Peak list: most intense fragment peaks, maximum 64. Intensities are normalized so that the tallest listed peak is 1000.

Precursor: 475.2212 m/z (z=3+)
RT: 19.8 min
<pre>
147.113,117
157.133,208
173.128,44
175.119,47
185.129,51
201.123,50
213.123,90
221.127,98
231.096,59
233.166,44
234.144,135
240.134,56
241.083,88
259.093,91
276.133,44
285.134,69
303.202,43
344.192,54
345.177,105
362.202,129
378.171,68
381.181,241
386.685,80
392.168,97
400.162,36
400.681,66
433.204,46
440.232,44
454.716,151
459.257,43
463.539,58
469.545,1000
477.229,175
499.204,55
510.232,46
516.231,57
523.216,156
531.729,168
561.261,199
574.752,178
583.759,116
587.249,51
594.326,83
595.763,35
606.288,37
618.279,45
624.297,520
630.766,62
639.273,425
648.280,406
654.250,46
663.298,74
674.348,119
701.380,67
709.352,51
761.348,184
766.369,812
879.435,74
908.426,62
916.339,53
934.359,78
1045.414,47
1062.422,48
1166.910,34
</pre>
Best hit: KEEEFHFDQSK - very high, 99%
Mods: none; Formula: C63H90N16O22; Matched intensity: 64%; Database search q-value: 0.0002; Order not fixed by the main ion series: none
Peak assignments:
y1	147.11
y2	234.14
y3	362.20
y4	477.23
y5	624.30
y6(2+)	381.18
y7	908.43
y7(2+)	454.72
y9(2+)	583.76
y10(2+)	648.28
b4	516.23
b5	663.30
b6(2+)	400.68
b8(2+)	531.73
b9(2+)	595.76
b10(2+)	639.27
y3-H2O	344.19
y3-NH3	345.18
y5-H2O	606.29
y8-H2O(2+)	510.23
y9-H2O(2+)	574.75
b2-H2O	240.13
b4-NH3	499.20
b6-NH3(2+)	392.17
b8-NH3	1045.41
b8-NH3(2+)	523.22
b9-NH3(2+)	587.25
b10-NH3(2+)	630.77
precursor-NH3(3+)	469.55
internal EE-CO	231.10
internal EE-H2O	241.08
internal EE	259.09
internal FH	285.13
internal HFD	400.16
Probable second peptide in the scan: ALGDYQGVK, charge 2, m/z 475.75; its peaks: b2 185.13, y3 303.20, y5 594.33, y6 709.35, y7 766.37

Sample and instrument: Sample origin: Arabidopsis thaliana. Experimental condition: material: cell suspension culture; extract: GSrhino affinity purification, on-bead digest. Digestion: trypsin. Mass spectrometer: Q Exactive.